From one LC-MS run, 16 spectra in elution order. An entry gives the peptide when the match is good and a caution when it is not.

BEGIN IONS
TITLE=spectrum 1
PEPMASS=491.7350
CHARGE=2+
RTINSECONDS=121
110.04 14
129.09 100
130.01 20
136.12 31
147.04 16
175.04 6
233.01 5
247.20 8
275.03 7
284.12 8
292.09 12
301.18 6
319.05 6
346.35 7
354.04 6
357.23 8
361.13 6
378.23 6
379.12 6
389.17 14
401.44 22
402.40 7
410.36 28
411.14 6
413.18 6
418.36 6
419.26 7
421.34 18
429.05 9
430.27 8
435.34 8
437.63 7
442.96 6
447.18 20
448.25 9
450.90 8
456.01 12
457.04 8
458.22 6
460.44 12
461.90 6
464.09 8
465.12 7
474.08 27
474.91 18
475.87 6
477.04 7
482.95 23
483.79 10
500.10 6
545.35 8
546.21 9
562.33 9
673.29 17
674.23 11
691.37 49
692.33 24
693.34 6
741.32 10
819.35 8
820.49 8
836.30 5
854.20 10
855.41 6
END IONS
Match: YKEDYHK
Probability: 99%
Mods: none | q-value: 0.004
Interpreted peaks: 110.04 = H immonium, 129.09 = y1-H2O, 147.04 = y1, 275.03 = b2-NH3, 284.12 = y2, 292.09 = b2, 346.35 = y5++, 421.34 = b3, 447.18 = y3, 482.95 = precursor-H2O++, 562.33 = y4, 673.29 = y5-H2O, 691.37 = y5, 692.33 = y5 isotope, 819.35 = y6 or b6-NH3, 836.30 = b6

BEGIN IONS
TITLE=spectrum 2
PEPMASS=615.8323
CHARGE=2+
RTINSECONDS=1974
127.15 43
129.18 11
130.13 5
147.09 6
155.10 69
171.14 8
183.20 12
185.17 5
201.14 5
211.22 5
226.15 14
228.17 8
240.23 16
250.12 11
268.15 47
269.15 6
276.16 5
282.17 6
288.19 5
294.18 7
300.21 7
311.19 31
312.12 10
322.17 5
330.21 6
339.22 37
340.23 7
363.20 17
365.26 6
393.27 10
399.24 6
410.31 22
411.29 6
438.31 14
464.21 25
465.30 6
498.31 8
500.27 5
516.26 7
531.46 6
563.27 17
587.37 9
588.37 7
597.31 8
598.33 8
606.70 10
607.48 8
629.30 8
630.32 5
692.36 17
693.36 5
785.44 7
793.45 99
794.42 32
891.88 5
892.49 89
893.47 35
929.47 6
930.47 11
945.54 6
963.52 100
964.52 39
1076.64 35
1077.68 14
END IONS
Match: GPLAVTEVTSEK
Probability: 99%
Mods: none | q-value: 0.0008 | Protein's organism: Homo sapiens
Interpreted peaks: 127.15 = a2, 129.18 = y1-H2O, 147.09 = y1, 155.10 = b2, 240.23 = a3, 250.12 = b3-H2O, 268.15 = b3, 276.16 = y2, 311.19 = a4, 322.17 = b4-NH3, 339.22 = b4, 363.20 = y3, 410.31 = a5, 438.31 = b5, 464.21 = y4, 465.30 = y4 isotope, 563.27 = y5, 587.37 = y11++, 606.70 = precursor-H2O++, 692.36 = y6, 693.36 = y6 isotope, 793.45 = y7, 794.42 = y7 isotope, 892.49 = y8, 893.47 = y8 isotope, 945.54 = y9-H2O, 963.52 = y9, 964.52 = y9 isotope, 1076.64 = y10, 1077.68 = y10 isotope

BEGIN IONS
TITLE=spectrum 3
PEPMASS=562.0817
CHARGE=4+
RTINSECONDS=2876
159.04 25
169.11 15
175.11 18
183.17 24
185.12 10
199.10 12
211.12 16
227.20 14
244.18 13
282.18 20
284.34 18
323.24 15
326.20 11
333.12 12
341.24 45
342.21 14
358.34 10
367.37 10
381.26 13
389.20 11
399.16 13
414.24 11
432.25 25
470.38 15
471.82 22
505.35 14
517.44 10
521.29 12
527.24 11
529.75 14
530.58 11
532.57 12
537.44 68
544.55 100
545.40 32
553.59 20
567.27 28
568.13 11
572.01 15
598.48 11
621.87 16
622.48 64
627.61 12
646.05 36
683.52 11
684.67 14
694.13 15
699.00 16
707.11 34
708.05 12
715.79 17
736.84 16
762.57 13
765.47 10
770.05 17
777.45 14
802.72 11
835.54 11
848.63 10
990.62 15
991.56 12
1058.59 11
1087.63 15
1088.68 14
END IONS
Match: VPLAPPKEPEVPPVKVPEPPK selected as M+1
Probability: 99%
Mods: none | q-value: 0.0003 | Protein's organism: Homo sapiens
Interpreted peaks: 169.11 = a2, 227.20 = y2-NH3, 244.18 = y2, 282.18 = a3, 284.34 = y5++, 323.24 = y3-H2O, 341.24 = y3, 381.26 = b4, 470.38 = y4, 529.75 = b10++, 544.55 = y10++, 567.27 = y5, 568.13 = y5 isotope, 622.48 = y17+++, 646.05 = y18+++, 707.11 = y13++, 777.45 = y7-NH3, 835.54 = y15++, 990.62 = y9, 991.56 = y9 isotope, 1058.59 = b10, 1087.63 = y10

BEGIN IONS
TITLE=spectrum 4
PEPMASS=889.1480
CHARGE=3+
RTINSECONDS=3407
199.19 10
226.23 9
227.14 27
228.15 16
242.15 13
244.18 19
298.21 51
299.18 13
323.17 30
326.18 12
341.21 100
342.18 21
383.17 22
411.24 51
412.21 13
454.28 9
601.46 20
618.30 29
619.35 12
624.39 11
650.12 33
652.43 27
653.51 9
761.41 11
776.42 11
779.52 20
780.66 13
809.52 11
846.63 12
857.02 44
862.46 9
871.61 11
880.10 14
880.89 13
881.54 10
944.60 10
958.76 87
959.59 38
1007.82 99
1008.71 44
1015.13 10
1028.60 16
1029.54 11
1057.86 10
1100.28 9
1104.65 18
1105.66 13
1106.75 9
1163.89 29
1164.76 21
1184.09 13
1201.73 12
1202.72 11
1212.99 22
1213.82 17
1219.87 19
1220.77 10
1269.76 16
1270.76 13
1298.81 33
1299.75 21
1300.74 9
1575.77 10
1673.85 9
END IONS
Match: KLPEAIPPKPES[Phospho]PPPEVPEVLPPK
Probability: 85%
Alternatives: something else [15%]
Mods: phosphorylation on S12 | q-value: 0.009 | Protein's organism: Homo sapiens
Interpreted peaks: 227.14 = y2-NH3, 242.15 = b2, 244.18 = y2, 323.17 = y3-H2O, 341.21 = y3, 454.28 = y4, 624.39 = a6, 650.12 = y12++, 652.43 = b6, 653.51 = b6 isotope, 761.41 = y7-H2O, 779.52 = y7, 780.66 = y7 isotope, 846.63 = y15++ or b8, 958.76 = y18-H3PO4++ or y17++, 1007.82 = y18++, 1015.13 = y19-H3PO4++, 1057.86 = b20-H3PO4++, 1104.65 = y10, 1105.66 = y10 isotope, 1163.89 = y22-H3PO4++ or y21++, 1201.73 = y11, 1202.72 = y11 isotope, 1212.99 = y22++, 1298.81 = y12, 1299.75 = y12 isotope, 1673.85 = y15-H2O

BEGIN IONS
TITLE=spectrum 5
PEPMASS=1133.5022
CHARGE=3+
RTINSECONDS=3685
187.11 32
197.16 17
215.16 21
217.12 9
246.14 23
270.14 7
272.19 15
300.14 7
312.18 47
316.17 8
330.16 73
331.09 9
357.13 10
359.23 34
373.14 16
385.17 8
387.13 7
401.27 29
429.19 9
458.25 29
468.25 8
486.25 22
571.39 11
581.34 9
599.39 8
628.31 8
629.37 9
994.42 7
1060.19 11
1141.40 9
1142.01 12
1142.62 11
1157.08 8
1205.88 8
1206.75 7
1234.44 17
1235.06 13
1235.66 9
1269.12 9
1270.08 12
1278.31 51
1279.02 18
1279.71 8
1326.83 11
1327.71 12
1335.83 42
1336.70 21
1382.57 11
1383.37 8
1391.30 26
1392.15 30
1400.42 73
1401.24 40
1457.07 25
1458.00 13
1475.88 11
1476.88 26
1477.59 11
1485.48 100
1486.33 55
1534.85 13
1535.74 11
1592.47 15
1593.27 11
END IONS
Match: LTDVGIEDSGEYM[+15.9949]CEAQN[-17.0265]EAGSDHCSSIVIVK
Probability: 20%
Alternatives: LTDVGIEDSGEYM[+15.9949]CEAQ[-17.0265]NEAGSDHCSSIVIVK [15%]; something else [65%]
Interpreted peaks for the first candidate: 187.11 = a2, 197.16 = b2-H2O, 215.16 = b2, 246.14 = y2, 300.14 = b6++, 312.18 = b3-H2O, 330.16 = b3, 359.23 = y3, 373.14 = y7++, 429.19 = b4, 458.25 = y4 or a5, 468.25 = b5-H2O, 486.25 = b5, 571.39 = y5, 581.34 = b6-H2O, 599.39 = b6, 1142.01 = y21++, 1235.06 = y23++, 1278.31 = y24++, 1279.71 = b12, 1335.83 = y25++, 1400.42 = y26++, 1457.07 = y27++, 1485.48 = y28++, 1592.47 = y30++

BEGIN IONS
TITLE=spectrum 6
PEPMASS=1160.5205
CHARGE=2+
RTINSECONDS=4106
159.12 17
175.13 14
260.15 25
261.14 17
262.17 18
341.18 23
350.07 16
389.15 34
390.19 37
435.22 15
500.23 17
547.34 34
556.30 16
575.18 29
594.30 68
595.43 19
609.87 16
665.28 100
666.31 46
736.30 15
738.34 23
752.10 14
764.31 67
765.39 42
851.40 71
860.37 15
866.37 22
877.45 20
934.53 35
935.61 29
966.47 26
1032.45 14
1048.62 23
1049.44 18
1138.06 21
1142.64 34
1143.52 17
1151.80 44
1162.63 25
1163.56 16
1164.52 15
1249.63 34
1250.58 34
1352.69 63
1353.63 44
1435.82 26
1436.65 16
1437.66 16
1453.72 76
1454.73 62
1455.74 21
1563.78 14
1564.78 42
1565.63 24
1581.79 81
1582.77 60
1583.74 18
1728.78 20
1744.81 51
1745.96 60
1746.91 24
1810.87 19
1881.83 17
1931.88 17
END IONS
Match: AGMEWYQTCSNNGLVAGFQSR selected as M+1
Probability: 70%
Alternatives: AGMEWYQTCSNN[+0.9840]GLVAGFQSR [20%]
Protein's organism: Homo sapiens
Interpreted peaks for the first candidate: 159.12 = W immonium, 175.13 = y1, 260.15 = b3, 262.17 = y2, 389.15 = b4, 390.19 = y3, 575.18 = b5, 594.30 = y5, 595.43 = y5 isotope, 665.28 = y6, 666.31 = y6 isotope, 738.34 = b6, 764.31 = y7, 765.39 = y7 isotope, 860.37 = y8-NH3, 866.37 = b7, 877.45 = y8, 934.53 = y9, 1048.62 = y10, 1049.44 = y10 isotope, 1162.63 = y11, 1163.56 = y11 isotope, 1249.63 = y12, 1250.58 = y12 isotope, 1352.69 = y13, 1353.63 = y13 isotope, 1453.72 = y14, 1454.73 = y14 isotope, 1563.78 = y15-H2O, 1581.79 = y15, 1582.77 = y15 isotope, 1744.81 = y16, 1745.96 = y16 isotope

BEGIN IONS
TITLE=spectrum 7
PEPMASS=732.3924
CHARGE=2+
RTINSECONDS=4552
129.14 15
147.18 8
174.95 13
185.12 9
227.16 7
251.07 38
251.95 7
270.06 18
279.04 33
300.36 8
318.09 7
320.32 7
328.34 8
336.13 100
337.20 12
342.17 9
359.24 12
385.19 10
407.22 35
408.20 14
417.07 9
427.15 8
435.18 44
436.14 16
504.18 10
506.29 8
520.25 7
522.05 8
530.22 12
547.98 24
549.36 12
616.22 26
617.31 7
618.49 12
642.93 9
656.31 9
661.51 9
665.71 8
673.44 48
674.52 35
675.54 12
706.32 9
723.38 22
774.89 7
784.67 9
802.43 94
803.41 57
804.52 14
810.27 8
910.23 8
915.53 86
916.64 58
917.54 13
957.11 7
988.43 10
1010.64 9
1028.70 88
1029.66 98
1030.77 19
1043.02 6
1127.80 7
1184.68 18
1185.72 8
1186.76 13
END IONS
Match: DYGVLLEGSGLALR selected as M+1
Probability: 90%
Mods: none | Protein's organism: Homo sapiens
Interpreted peaks: 251.07 = a2, 279.04 = b2, 318.09 = b3-H2O, 328.34 = y7-H2O++, 336.13 = b3, 342.17 = y3-NH3, 359.24 = y3, 407.22 = a4, 417.07 = b4-H2O, 435.18 = b4, 436.14 = b4 isotope, 520.25 = a5, 530.22 = b5-H2O, 616.22 = y6, 617.31 = y6 isotope, 656.31 = y7-NH3, 673.44 = y7, 802.43 = y8, 803.41 = y8 isotope, 915.53 = y9, 916.64 = y9 isotope, 1010.64 = y10-H2O, 1028.70 = y10, 1127.80 = y11, 1184.68 = y12, 1185.72 = y12 isotope

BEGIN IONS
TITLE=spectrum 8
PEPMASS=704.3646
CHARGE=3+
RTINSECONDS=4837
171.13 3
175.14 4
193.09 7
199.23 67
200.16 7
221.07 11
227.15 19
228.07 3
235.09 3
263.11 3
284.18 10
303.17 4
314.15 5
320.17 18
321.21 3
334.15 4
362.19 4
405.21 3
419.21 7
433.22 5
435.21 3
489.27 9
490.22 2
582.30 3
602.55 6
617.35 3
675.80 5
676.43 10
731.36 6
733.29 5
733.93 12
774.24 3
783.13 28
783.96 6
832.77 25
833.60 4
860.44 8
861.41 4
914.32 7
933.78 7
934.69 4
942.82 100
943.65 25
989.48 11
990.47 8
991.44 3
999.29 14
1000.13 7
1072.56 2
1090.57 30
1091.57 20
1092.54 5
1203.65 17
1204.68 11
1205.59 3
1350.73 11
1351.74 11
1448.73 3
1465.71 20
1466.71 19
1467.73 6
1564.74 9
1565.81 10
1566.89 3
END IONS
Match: unidentified

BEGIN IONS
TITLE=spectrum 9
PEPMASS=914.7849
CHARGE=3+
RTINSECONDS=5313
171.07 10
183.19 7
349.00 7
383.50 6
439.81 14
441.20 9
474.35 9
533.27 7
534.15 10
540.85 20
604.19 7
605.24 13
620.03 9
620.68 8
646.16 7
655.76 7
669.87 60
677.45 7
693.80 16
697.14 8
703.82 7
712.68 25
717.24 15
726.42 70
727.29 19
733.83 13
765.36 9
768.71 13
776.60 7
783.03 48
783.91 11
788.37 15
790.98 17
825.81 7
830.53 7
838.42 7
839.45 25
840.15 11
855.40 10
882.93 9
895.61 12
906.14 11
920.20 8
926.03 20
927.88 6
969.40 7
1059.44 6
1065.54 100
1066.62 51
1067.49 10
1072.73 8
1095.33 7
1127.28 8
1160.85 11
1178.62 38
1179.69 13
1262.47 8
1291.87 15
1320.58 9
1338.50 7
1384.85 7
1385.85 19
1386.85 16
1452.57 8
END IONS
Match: RRS[Phospho]LGDISDEELLLPIDDYLAMK
Probability: 80%
Alternatives: RRSLGDIS[Phospho]DEELLLPIDDYLAMK [10%]
Protein's organism: Homo sapiens
Interpreted peaks for the first candidate: 349.00 = y3, 383.50 = b6++, 439.81 = b7++, 533.27 = y9++, 540.85 = b9++, 605.24 = b10++, 620.68 = b11-H3PO4++, 669.87 = b11++, 677.45 = b12-H3PO4++, 717.24 = b12-H2O++, 726.42 = b12++, 733.83 = b13-H3PO4++, 765.36 = b6, 783.03 = b13++, 838.42 = y7-NH3, 855.40 = y7, 895.61 = b16-H3PO4++, 1059.44 = b18++, 1065.54 = y9, 1066.62 = y9 isotope, 1178.62 = y10, 1179.69 = y10 isotope, 1291.87 = y11, 1320.58 = b11-H2O, 1338.50 = b11

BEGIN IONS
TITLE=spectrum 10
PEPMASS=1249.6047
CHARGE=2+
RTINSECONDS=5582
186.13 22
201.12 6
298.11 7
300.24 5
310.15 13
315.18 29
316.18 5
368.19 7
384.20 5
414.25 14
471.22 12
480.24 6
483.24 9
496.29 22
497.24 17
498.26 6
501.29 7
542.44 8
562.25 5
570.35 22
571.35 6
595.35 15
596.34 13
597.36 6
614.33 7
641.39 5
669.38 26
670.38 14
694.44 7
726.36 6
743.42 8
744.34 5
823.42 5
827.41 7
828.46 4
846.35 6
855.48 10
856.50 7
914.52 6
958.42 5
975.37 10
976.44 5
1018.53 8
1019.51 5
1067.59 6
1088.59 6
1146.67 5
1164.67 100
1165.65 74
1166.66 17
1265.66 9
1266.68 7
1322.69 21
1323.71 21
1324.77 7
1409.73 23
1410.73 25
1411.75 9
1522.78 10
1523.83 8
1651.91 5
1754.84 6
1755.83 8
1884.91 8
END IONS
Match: NAEVSLECELSGTPPFEVVWYK selected as M+1
Probability: 90%
Protein's organism: Homo sapiens
Interpreted peaks: 186.13 = b2, 298.11 = b3-NH3, 310.15 = y2, 315.18 = b3, 414.25 = b4, 483.24 = b5-H2O, 496.29 = y3, 501.29 = b5, 595.35 = y4, 614.33 = b6, 694.44 = y5, 726.36 = b7-NH3, 743.42 = b7, 744.34 = b7 isotope, 823.42 = y6, 846.35 = b8, 958.42 = b9-NH3, 975.37 = b9, 976.44 = b9 isotope, 1067.59 = y8, 1088.59 = b10, 1146.67 = y9-H2O, 1164.67 = y9, 1165.65 = y9 isotope, 1265.66 = y10, 1266.68 = y10 isotope, 1322.69 = y11, 1323.71 = y11 isotope, 1409.73 = y12, 1522.78 = y13, 1523.83 = y13 isotope, 1651.91 = y14, 1754.84 = y15, 1884.91 = b18-H2O

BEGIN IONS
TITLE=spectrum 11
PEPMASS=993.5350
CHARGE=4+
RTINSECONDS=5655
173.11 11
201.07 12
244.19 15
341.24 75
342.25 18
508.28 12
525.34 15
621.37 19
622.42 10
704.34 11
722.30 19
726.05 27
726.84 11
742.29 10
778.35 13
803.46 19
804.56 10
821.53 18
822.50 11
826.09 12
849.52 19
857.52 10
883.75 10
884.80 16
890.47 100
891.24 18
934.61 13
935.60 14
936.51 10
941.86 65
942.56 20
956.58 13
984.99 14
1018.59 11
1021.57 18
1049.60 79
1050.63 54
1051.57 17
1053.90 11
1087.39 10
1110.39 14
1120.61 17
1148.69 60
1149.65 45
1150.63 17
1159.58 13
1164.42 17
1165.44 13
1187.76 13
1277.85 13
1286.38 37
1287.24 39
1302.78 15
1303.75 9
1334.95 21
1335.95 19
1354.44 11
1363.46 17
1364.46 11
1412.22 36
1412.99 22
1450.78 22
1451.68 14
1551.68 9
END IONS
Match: TVAVHLTVLDVPGPPTGPINILDVTPEHMTISWQPPK selected as M+1
Probability: 55%
Alternatives: TVAVHLTVLDVPGPPTGPIN[Deamidated]ILDVTPEHMTISWQPPK [30%]; something else [15%]
Protein's organism: Homo sapiens
Interpreted peaks for the first candidate: 173.11 = a2, 201.07 = b2, 244.19 = y2, 341.24 = y3, 508.28 = b5, 525.34 = b10++, 621.37 = b6, 622.42 = b6 isotope, 704.34 = b7-H2O, 722.30 = b7, 726.05 = y12++, 742.29 = y6, 803.46 = b8-H2O, 804.56 = b8-H2O isotope, 821.53 = b8, 822.50 = b8 isotope, 826.09 = y14++, 883.75 = y15++, 890.47 = y24+++, 934.61 = b9, 941.86 = y26+++, 956.58 = y8, 1049.60 = b10, 1050.63 = b10 isotope, 1053.90 = y18++, 1110.39 = y19++, 1148.69 = b11, 1149.65 = b11 isotope, 1286.38 = y23++, 1302.78 = b13, 1303.75 = b13 isotope, 1334.95 = y24++, 1363.46 = y25++, 1412.22 = y26++, 1450.78 = y12, 1451.68 = y12 isotope, 1551.68 = y13

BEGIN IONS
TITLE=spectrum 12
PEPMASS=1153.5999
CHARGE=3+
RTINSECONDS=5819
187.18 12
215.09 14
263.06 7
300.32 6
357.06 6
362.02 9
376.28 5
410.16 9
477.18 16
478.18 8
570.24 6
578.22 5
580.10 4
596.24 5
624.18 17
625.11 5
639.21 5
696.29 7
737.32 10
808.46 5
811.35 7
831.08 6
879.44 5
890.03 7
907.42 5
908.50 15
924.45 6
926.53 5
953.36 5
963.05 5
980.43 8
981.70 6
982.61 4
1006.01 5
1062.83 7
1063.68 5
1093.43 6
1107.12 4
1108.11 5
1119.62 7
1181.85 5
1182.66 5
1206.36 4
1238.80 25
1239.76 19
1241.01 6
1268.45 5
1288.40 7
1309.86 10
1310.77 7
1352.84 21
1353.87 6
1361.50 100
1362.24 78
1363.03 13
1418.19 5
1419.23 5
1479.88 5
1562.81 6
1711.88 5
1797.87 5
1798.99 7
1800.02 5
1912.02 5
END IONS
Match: DVFDFIPGSDQLNVISCQ[+0.9840]GLAPSQGRPGLSLVK
Probability: 45%
Alternatives: DVFDFIPGSDQLNVISCQGLAPSQGRPGLSLVK selected as M+1 [30%]; DVFDFIPGSDQLNVISCQGLAPSQ[+0.9840]GRPGLSLVK [10%]; DVFDFIPGSDQLN[+0.9840]VISCQGLAPSQGRPGLSLVK [5%]
Protein's organism: Homo sapiens
Interpreted peaks for the first candidate: 187.18 = a2, 215.09 = b2, 362.02 = b3, 477.18 = b4, 596.24 = a5, 624.18 = b5, 625.11 = b5 isotope, 737.32 = b6, 908.50 = y9-H2O or y27+++, 926.53 = y9, 1006.01 = y20++, 1093.43 = b10, 1119.62 = y22++, 1238.80 = y12, 1239.76 = y12 isotope, 1241.01 = y24++, 1309.86 = y13, 1310.77 = y13 isotope, 1352.84 = y27-H2O++, 1361.50 = y27++, 1418.19 = y28++, 1479.88 = y15, 1711.88 = y17, 1798.99 = y18, 1800.02 = y18 isotope, 1912.02 = y19

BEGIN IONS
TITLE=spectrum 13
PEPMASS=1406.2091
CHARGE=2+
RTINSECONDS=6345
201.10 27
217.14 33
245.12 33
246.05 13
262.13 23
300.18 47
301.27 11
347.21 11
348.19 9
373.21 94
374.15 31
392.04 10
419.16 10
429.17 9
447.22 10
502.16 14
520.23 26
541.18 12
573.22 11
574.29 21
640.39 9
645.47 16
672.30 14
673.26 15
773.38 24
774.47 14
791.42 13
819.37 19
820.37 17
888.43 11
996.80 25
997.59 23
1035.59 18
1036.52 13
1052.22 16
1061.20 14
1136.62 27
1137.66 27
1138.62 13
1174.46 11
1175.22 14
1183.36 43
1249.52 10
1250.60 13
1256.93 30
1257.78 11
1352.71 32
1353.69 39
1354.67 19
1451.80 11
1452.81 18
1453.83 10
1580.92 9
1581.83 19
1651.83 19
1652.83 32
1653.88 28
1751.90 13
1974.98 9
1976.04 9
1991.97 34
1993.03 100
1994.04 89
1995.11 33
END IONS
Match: EAVFPFQPGSVAEVCITFDQ[+0.9840]ANLTVK
Probability: 70%
Alternatives: EAVFPFQPGSVAEVCITFDQANLTVK selected as M+1 [15%]
Protein's organism: Homo sapiens
Interpreted peaks for the first candidate: 201.10 = b2, 300.18 = b3, 347.21 = y3, 419.16 = a4, 429.17 = b4-H2O, 447.22 = b4, 574.29 = y5, 645.47 = y6, 673.26 = b6-H2O, 774.47 = y7, 791.42 = a7 or y14++, 819.37 = b7, 888.43 = a8, 1036.52 = y9, 1052.22 = y20-H2O++, 1061.20 = y20++, 1137.66 = y10, 1138.62 = y10 isotope, 1183.36 = y22++, 1250.60 = y11, 1256.93 = y23++, 1353.69 = y12, 1354.67 = y12 isotope, 1452.81 = y13, 1453.83 = y13 isotope, 1581.83 = y14, 1652.83 = y15, 1653.88 = y15 isotope, 1751.90 = y16, 1974.98 = y19-H2O, 1976.04 = y19-H2O isotope, 1993.03 = y19, 1994.04 = y19 isotope

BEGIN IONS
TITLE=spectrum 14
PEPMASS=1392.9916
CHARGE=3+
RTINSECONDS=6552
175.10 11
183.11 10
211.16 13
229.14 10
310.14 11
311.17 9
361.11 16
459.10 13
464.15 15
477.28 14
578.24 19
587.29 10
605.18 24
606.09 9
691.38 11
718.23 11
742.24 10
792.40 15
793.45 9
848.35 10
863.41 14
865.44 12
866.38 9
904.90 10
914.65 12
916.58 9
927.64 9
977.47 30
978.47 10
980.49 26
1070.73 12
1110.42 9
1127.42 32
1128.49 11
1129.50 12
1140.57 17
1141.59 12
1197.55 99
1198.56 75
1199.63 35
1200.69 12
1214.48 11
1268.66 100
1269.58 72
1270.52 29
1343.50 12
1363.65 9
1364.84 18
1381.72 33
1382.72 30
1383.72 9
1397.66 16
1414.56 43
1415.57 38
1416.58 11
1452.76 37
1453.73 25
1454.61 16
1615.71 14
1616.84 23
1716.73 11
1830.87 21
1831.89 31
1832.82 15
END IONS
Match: NPVYEDFDFSEAPM[+15.9949]FTQPLVNTYAIAGYNATLNCSVR selected as M+3
Probability: 50%
Alternatives: NPVYEDFDFSEAP[+15.9949]MFTQPLVNTYAIAGYNATLNCSVR selected as M+3 [25%]; NPVYEDFDFSEAPMFTQP[+15.9949]LVNTYAIAGYNATLNCSVR selected as M+3 [10%]; something else [15%]
Protein's organism: Homo sapiens
Interpreted peaks for the first candidate: 175.10 = y1, 361.11 = y3, 464.15 = y4, 578.24 = y5, 691.38 = y6, 718.23 = b6, 792.40 = y7, 793.45 = y7 isotope, 848.35 = b7-NH3, 863.41 = y8, 865.44 = b7, 977.47 = y9, 978.47 = y9 isotope, 980.49 = b8, 1070.73 = y20++, 1110.42 = b9-NH3, 1127.42 = b9, 1128.49 = b9 isotope, 1140.57 = y10, 1141.59 = y10 isotope, 1197.55 = y11, 1198.56 = y11 isotope, 1214.48 = b10, 1268.66 = y12, 1269.58 = y12 isotope, 1343.50 = b11, 1363.65 = y13-H2O, 1381.72 = y13, 1382.72 = y13 isotope, 1414.56 = b12, 1415.57 = b12 isotope, 1452.76 = y14, 1615.71 = y15, 1716.73 = y16, 1830.87 = y17

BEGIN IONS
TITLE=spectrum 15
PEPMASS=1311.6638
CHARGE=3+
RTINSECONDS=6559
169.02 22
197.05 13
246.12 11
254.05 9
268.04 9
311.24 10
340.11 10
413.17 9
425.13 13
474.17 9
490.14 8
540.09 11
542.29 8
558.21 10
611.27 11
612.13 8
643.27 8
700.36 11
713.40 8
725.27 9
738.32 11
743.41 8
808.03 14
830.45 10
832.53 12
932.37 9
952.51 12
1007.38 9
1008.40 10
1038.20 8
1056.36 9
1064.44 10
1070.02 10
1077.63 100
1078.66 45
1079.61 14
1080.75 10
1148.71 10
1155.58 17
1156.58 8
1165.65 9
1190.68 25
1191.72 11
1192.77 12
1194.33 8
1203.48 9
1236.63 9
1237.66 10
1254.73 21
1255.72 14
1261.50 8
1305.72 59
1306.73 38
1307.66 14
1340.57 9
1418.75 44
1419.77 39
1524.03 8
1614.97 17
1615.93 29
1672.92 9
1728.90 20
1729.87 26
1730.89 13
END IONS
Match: NAVGSISNPSEVVGPITCIDSYGGPVIDLPLEYTEVVK selected as M+1
Probability: 90%
Protein's organism: Homo sapiens
Interpreted peaks: 169.02 = b2-NH3, 246.12 = y2, 474.17 = y4, 542.29 = b6, 611.27 = b7-H2O, 738.32 = y6, 743.41 = b8, 808.03 = y14++, 1077.63 = y9, 1078.66 = y9 isotope, 1155.58 = b12 or y21++, 1190.68 = y10, 1191.72 = y10 isotope, 1236.63 = b13-H2O, 1237.66 = b13-NH3, 1254.73 = b13, 1255.72 = b13 isotope, 1305.72 = y11, 1306.73 = y11 isotope, 1418.75 = y12, 1419.77 = y12 isotope, 1614.97 = y14, 1728.90 = y16, 1729.87 = b34++

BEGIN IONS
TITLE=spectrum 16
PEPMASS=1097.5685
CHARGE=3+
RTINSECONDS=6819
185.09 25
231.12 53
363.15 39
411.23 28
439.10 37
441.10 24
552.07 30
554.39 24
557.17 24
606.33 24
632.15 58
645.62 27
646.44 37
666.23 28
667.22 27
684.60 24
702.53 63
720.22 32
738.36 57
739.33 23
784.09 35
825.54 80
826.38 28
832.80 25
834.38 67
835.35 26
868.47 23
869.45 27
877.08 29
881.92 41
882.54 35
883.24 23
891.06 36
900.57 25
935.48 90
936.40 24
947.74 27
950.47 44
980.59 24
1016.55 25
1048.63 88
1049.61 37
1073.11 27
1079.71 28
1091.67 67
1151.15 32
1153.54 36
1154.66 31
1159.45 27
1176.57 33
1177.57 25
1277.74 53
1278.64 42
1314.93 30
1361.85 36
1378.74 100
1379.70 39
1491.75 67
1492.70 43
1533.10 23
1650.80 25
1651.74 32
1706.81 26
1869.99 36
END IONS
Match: QPTELDALVFGHLYTILTTQLTNDELSEK selected as M+1
Probability: 75%
Alternatives: QPTELDALVFGHLYTILTTQ[Deamidated]LTNDELSEK [5%]; QPTELDALVFGHLYTILTTQLTN[Deamidated]DELSEK [5%]; something else [15%]
Protein's organism: Homo sapiens
Interpreted peaks for the first candidate: 363.15 = y3, 666.23 = b6-H2O, 684.60 = b6, 720.22 = y6, 738.36 = b7-NH3, 739.33 = b7-NH3 isotope, 784.09 = b14-H2O++, 834.38 = y7, 835.35 = y7 isotope, 868.47 = b8, 891.06 = b16-H2O++, 935.48 = y8, 936.40 = y8 isotope, 947.74 = b17-H2O++, 1048.63 = y9, 1049.61 = y9 isotope, 1079.71 = y19-H2O++, 1091.67 = precursor-H2O+++, 1159.45 = y10-NH3, 1176.57 = y10, 1177.57 = y10 isotope, 1277.74 = y11, 1278.64 = y11 isotope, 1378.74 = y12, 1379.70 = y12 isotope, 1491.75 = y13, 1492.70 = y13 isotope, 1533.10 = y27++

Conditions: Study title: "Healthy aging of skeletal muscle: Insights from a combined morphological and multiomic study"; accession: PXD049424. The origin of the sample is Homo sapiens. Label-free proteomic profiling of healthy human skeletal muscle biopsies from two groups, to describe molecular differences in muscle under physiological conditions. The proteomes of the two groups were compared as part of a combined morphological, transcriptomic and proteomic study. Sample details: material: skeletal muscle biopsy; clinical group: healthy (no neuromuscular disorder); extract: whole tissue protein lysate, tryptic digest. The peptides come from proteins digested with trypsin. Fragment spectra were generated by HCD and measured on Orbitrap Fusion Lumos. Expect fragment mass errors of up to 0.5 m/z.